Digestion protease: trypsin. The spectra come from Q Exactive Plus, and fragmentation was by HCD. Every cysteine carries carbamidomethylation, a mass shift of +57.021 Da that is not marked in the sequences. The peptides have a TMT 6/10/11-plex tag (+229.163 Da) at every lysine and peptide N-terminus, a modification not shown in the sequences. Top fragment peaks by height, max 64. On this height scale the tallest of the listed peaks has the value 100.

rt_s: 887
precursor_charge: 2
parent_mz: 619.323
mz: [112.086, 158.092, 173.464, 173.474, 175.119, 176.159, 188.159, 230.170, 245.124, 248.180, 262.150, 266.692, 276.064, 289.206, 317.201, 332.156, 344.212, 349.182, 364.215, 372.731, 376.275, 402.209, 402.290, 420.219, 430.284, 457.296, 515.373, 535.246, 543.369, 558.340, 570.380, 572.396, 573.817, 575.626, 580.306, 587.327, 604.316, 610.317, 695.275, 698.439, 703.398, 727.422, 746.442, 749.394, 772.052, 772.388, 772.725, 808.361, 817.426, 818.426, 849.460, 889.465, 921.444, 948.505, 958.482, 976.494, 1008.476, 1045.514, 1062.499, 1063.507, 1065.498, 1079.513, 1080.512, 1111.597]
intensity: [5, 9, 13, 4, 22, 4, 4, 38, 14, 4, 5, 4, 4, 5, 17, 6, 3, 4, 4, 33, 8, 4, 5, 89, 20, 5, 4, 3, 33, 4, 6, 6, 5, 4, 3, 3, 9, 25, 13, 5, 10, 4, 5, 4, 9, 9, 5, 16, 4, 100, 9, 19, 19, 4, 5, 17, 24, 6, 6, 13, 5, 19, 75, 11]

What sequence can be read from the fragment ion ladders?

The neutral mass of the precursor (m/z 619.323, 2+) is 1236.631 Da.

y ladder, starting at 19.018 for water plus a proton, read from the C-terminus:
y1 175.119: +156.101 = R
y2 262.150: +87.031 = S
y3 349.182: +87.032 = S
y4 420.219: +71.037 = A
y5 535.246: +115.027 = D
y6 695.275: +160.029 = C(+57.02)
y7 808.361: +113.086 = L/I
y8 921.444: +113.083 = L/I
Remaining mass between the last y ion and MH+: 316.19 = S with the terminal +229.16

Stepping through the b ions from the N-terminus, beginning from a proton (1.007):
b1 317.201: +316.194 = S with the terminal +229.16
b2 430.284: +113.083 = L/I
b3 543.369: +113.085 = L/I
b4 703.398: +160.029 = C(+57.02)
b5 818.426: +115.028 = D
b6 889.465: +71.039 = A
b7 976.494: +87.029 = S
Spacing between the final b ion and MH+ minus water: 243.13 = a gap consistent with R + S

The spectrum is assigned to SLICDASSR, calculated mass 1236.634 Da. Note that the steps do not separate L from I.

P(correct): 99%
What each peak is: b5 = 818.426, y4 = 420.219, tag ion = 230.170, b3 = 543.369, parent-H2O^2 = 610.317, y1 = 175.119, b2 = 430.284, b6 = 889.465, y8 = 921.444, b1 = 317.201, b7 = 976.494, y7 = 808.361, y2-NH3 = 245.124, y6 = 695.275, b4 = 703.398, y1-NH3 = 158.092, b8-H2O = 1045.514, y3-NH3 = 332.156, a1 = 289.206, y2 = 262.150, b7-H2O = 958.482, a2 = 402.290, Imm-R-NH3 = 112.086, y4-H2O = 402.209, internal CD = 276.064, y3 = 349.182, a7 = 948.505, a3 = 515.373, y5 = 535.246